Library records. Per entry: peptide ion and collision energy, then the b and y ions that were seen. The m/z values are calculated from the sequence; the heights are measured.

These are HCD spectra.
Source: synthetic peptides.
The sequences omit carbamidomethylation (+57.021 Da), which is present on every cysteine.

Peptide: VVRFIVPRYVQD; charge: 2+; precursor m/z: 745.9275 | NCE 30
#1 134.045 -> I=1 (y1)
#2 199.144 -> I=10 (b2)
#3 262.103 -> I=14 (y2)
#4 355.245 -> I=33 (b3)
#5 484.314 -> I=21 (b8^2+)
#6 502.314 -> I=4 (b4)
#7 565.845 -> I=5 (b9^2+)
#8 615.380 -> I=16 (b10^2+)
#9 615.398 -> I=16 (b5)
#10 646.859 -> I=14 (y10^2+)
#11 679.409 -> I=100 (b11^2+)
#12 696.393 -> I=5 (y11^2+)
#13 714.466 -> I=39 (b6)
#14 777.389 -> I=34 (y6)
#15 876.457 -> I=16 (y7)
#16 989.541 -> I=13 (y8)
#17 1136.610 -> I=30 (y9)

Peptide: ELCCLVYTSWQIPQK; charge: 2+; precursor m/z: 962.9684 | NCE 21
#1 147.113 -> I=14 (y1)
#2 372.224 -> I=65 (y3)
#3 403.165 -> I=18 (b3)
#4 563.195 -> I=14 (b4)
#5 676.279 -> I=49 (b5)
#6 775.348 -> I=88 (b6)
#7 938.411 -> I=41 (b7)
#8 1039.459 -> I=42 (b8)
#9 1440.629 -> I=25 (b11)
#10 1553.713 -> I=100 (b12)

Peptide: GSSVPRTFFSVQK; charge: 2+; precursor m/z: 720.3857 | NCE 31
#1 145.061 -> I=4 (b2)
#2 147.113 -> I=59 (y1)
#3 232.093 -> I=15 (b3)
#4 275.171 -> I=47 (y2)
#5 331.161 -> I=5 (b4)
#6 374.240 -> I=16 (y3)
#7 461.272 -> I=17 (y4)
#8 533.769 -> I=5 (b10^2+)
#9 555.309 -> I=17 (y9^2+)
#10 583.304 -> I=4 (b11^2+)
#11 584.315 -> I=5 (b6)
#12 604.843 -> I=4 (y10^2+)
#13 647.333 -> I=5 (b12^2+)
#14 648.359 -> I=8 (y11^2+)
#15 685.363 -> I=6 (b7)
#16 832.431 -> I=18 (b8)
#17 979.500 -> I=28 (b9)
#18 1066.532 -> I=58 (b10)
#19 1109.610 -> I=38 (y9)
#20 1165.600 -> I=100 (b11)
#21 1293.659 -> I=56 (b12)